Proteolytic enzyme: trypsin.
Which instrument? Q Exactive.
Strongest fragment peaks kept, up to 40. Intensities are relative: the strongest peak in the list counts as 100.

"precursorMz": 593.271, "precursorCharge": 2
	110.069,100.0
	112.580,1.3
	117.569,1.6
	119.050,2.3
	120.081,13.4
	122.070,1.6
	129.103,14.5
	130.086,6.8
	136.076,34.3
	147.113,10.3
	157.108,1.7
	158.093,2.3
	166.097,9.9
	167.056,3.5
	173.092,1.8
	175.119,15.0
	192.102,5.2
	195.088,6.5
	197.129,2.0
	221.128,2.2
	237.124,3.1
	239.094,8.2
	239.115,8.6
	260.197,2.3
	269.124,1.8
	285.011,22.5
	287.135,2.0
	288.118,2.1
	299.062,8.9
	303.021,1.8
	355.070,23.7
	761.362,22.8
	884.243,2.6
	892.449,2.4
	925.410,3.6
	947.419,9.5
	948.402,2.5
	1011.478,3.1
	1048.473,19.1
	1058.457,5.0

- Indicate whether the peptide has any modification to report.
  Nope.

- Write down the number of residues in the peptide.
  Number of residues: 9.

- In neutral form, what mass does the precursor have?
  1184.527 Da, obtained as 2 × (m/z − 1.00728).

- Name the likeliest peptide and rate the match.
  HTADFYFER
Chance of being right: 98%

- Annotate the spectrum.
  - y_1 +R, 175.119
- y_5, 761.362
- y_7 +AD, 947.419
- y_8 +T, 1048.473
- b_2 +HT, 239.115
- y_1-18, 157.108
- y_1-17, 158.093
- y_2-17, 287.135
- int(TA), 173.092
- int(TAD), 288.118
- imm H, 110.069
- imm F, 120.081
- imm Y, 136.076